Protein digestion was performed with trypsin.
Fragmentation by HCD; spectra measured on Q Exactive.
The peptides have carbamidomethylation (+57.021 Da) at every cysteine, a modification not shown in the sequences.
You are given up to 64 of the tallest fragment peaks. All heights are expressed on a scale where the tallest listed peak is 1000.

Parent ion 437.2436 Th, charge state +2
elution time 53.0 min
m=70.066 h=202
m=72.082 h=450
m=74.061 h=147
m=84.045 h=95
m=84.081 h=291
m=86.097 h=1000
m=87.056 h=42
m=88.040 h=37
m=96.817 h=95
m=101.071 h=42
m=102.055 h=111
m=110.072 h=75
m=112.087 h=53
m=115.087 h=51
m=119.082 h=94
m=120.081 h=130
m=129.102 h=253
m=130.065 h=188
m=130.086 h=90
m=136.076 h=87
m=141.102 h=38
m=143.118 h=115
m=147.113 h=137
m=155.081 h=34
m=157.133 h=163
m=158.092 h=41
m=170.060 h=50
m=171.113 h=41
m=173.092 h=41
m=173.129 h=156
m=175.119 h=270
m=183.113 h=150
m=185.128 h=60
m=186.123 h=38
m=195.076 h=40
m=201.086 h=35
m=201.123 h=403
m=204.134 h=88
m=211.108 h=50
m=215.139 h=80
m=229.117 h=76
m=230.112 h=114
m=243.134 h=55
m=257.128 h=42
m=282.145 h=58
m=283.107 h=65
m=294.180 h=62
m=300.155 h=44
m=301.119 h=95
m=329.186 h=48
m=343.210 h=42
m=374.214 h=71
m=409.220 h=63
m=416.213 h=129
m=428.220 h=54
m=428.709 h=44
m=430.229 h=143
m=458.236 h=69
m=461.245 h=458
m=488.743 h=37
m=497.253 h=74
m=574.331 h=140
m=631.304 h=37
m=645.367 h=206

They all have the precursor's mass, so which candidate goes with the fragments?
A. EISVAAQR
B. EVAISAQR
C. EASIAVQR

B (EVAISAQR).

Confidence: very strong, 98%
Marked peaks: y1 175.119, y3 374.214, y4 461.245, y5 574.331, y6 645.367, b2 229.117, b3 300.155, y1-NH3 158.092, b2-H2O 211.108, b3-H2O 282.145, a1 102.055, a2 201.123, VA-CO internal 143.118, AI-CO internal 157.133, VA internal 171.113, AI internal 185.128, imm(V) 72.082, imm(E-H2O) 84.045, imm(L/I) 86.097, imm(Q) 101.071, imm(R-NH3) 112.087